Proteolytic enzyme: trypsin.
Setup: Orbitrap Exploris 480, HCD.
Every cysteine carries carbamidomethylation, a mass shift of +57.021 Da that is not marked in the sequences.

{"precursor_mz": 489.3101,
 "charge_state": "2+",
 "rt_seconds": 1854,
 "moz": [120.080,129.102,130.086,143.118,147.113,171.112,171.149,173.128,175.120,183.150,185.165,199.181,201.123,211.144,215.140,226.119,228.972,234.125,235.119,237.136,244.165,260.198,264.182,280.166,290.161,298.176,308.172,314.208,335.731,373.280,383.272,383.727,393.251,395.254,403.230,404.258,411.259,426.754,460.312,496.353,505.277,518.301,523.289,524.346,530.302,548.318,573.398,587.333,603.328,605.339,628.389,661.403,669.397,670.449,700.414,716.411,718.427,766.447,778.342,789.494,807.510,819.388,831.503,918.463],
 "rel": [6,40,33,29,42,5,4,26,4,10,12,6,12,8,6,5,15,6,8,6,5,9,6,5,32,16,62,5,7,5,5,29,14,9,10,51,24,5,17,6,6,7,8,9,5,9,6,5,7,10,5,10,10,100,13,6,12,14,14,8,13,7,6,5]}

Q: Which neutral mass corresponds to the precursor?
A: 976.606 Da, the result of (m/z minus 1.00728) times 2.

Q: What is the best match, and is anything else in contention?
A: AVHPISLLK
Certainty: 99%

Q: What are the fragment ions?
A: 129.10 y1-H2O+, 130.09 y1-NH3+, 143.12 a2+, 147.11 y1+, 171.11 b2+, 173.13 int. IS-CO, 183.15 int. PI-CO, 201.12 int. IS, 211.14 int. PI, 235.12 int. HP, 237.14 int. VH, 260.20 y2+, 280.17 int. PIS-H2O, 290.16 b3-H2O+, 298.18 int. PIS, 308.17 b3+, 314.21 int. ISL, 335.73 y6++, 373.28 y3+, 395.25 y7-H2O++, 404.26 y7++, 411.26 int. PISL, 460.31 y4+, 518.30 b5+, 524.35 int. PISLL, 573.40 y5+, 587.33 b6-H2O+, 605.34 b6+, 670.45 y6+, 700.41 b7-H2O+, 718.43 b7+, 789.49 y7-H2O+, 807.51 y7+, 831.50 b8+